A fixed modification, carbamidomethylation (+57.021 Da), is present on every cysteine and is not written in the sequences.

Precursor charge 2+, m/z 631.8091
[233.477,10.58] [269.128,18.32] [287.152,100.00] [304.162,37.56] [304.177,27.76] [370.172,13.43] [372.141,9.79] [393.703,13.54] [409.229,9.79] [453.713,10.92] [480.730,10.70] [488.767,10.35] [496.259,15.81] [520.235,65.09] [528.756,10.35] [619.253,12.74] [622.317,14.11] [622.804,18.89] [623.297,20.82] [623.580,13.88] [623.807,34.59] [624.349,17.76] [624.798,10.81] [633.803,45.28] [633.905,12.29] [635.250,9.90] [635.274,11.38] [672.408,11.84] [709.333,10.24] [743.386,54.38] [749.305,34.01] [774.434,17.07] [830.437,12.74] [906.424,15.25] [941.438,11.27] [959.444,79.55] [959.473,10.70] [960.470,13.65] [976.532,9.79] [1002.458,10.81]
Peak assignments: 287.15 b2-NH3, 959.44 b8, 520.24 y4, 743.39 b6, 304.16 y2, 749.31 y6, 304.18 b2, 623.30 parent-NH3^2+, 622.80 parent-H2O^2+, 635.27 y5, 941.44 b8-H2O
Shortlist:
  FRPLNDSEER | almost certain
Modifications: none; Calculated mass: 1261.6051 Da; Error: -1.2 ppm; Share of listed intensity explained: 52%; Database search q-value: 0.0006; Observed mass: 1261.604 Da; Order not shown by the fragments: F1-R2, P3-L4, S7-E8, E9-R10

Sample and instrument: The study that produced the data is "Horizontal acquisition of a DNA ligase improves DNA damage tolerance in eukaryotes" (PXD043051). Taxon: Adineta vaga. Conditions of this sample: material: whole animal soluble protein extract. Proteins were subjected to digestion with trypsin. Spectra from timsTOF Pro.